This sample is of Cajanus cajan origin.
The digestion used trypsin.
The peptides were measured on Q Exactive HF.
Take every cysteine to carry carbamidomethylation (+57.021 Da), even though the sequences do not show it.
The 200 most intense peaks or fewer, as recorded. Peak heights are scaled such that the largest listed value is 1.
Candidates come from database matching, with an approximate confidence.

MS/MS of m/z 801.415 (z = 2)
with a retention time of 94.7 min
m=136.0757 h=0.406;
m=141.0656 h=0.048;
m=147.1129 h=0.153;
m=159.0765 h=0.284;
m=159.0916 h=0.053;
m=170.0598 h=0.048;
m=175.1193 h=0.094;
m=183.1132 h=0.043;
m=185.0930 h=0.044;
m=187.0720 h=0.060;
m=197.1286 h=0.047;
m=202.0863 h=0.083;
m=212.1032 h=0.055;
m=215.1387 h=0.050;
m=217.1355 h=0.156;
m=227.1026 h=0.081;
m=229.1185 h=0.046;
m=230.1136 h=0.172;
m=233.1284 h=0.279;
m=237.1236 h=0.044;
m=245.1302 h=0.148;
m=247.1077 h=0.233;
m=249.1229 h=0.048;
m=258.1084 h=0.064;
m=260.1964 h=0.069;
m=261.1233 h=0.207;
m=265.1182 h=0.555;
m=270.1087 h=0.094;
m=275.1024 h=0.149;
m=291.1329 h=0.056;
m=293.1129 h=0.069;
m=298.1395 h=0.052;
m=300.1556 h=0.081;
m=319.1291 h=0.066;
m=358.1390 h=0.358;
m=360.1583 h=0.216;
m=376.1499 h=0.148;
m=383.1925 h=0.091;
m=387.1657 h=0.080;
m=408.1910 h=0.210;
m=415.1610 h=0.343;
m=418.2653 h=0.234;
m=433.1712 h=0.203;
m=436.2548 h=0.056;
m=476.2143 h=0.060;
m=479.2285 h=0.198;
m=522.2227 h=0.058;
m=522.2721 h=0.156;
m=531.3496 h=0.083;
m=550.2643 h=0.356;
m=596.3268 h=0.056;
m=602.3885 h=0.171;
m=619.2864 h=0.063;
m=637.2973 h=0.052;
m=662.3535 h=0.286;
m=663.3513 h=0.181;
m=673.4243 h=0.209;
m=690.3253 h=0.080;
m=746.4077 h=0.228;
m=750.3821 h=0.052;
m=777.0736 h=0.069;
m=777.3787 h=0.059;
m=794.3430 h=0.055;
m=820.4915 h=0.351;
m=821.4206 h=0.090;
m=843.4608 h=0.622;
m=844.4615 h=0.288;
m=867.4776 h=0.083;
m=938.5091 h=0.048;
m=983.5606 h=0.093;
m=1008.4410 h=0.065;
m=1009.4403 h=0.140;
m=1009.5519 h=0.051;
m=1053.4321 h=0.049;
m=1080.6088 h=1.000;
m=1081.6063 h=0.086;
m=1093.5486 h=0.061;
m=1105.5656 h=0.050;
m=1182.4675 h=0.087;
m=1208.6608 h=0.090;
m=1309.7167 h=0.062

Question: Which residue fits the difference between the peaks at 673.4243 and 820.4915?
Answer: For a gap of 147.0672, the match is phenylalanine (F), with residue mass 147.0684.

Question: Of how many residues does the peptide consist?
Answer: Its length is 15 residues.

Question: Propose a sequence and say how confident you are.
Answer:
- EYTGAPYFAAISALK, 99%

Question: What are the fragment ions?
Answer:
1080.6088 y10
265.1182 a2
136.0757 imm Y
550.2643 int. PYFAA
820.4915 y8
418.2653 y4
408.1910 int. PYF
673.4243 y7
433.1712 b4-H2O
479.2285 int. APYF
663.3513 int. PYFAAI
230.1136 int. TGA
602.3885 y6
147.1129 y1
275.1024 b2-H2O
376.1499 b3-H2O
983.5606 y9
1208.6608 y12
1081.6063 y10 13C
531.3496 y5
260.1964 y2
293.1129 b2
1309.7167 y13
522.2227 b5
596.3268 y12-NH3++
212.1032 int. TGA-H2O

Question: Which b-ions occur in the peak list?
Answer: b2 and b5.

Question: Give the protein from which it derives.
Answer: ATP-dependent (S)-NAD(P)H-hydrate dehydratase (KK1_004501, A0A151STR1), residues 89 to 103.